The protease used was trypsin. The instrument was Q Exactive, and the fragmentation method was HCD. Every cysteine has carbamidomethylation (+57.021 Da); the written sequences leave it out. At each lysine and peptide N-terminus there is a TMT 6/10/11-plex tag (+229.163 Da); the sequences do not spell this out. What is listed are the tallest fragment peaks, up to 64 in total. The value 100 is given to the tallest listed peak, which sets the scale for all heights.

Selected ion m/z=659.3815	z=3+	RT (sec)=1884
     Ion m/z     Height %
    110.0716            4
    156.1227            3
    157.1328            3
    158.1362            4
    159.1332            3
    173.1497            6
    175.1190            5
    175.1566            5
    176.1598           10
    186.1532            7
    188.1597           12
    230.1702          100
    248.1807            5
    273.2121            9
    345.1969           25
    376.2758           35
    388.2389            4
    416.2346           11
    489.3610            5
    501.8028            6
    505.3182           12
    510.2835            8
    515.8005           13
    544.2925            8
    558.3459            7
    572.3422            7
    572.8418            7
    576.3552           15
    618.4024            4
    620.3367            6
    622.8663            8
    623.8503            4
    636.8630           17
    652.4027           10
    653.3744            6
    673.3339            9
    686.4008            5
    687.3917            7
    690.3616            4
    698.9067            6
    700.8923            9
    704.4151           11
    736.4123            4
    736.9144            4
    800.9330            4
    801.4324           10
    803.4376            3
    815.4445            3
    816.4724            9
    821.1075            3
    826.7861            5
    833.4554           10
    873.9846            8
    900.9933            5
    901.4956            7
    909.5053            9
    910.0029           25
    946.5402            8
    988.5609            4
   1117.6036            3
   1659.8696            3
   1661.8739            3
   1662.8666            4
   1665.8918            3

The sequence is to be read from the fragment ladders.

Precursor neutral mass is 1975.123 Da (m/z 659.3815, charge state 3+).

Take water plus a proton (19.018) as the start and read the y series from the C-terminus:
y1 376.2758: +357.2580 = K(+229.16)
y2 505.3182: +129.0424 = E
y3 576.3552: +71.0370 = A
y4 704.4151: +128.0599 = Q
y5 833.4554: +129.0403 = E
y6 946.5402: +113.0848 = L/I
Interval from the last y ion to the full peptide (MH+): 1029.59 = an unassigned stretch

b-ion ladder, read starting at the N-terminus, from a single proton (1.007):
b1 345.1969: +344.1896 = D with the terminal +229.16
b2 416.2346: +71.0377 = A
b3 544.2925: +128.0579 = Q
b4 673.3339: +129.0414 = E

Across the two ladders, b 673.3339 to the complement of y 946.5402: 357.26 = K(+229.16)

The matching peptide is DAQEKLEQAEK; 1975.119 Da is its calculated mass. The steps do not tell L from I, so the letters chosen there are not shown by the ladders.

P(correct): 0.99
Matched peaks: whole tag = 230.1702, b1 = 345.1969, y1 = 376.2758, a2 = 388.2389, b2 = 416.2346, y2 = 505.3182, b5^2 = 515.8005, b3 = 544.2925, y3-H2O = 558.3459, b6^2 = 572.3422, b6^2 13C = 572.8418, y3 = 576.3552, b7^2 = 636.8630, y7^2 = 652.4027, prec-H2O^3 = 653.3744, b4 = 673.3339, y4-H2O = 686.4008, y4-NH3 = 687.3917, b8^2 = 700.8923, y4 = 704.4151, b9^2 = 736.4123, b9^2 13C = 736.9144, b10^2 = 800.9330, y5-H2O = 815.4445, y10^2 = 816.4724, y5 = 833.4554, y6 = 946.5402, prec^2 = 988.5609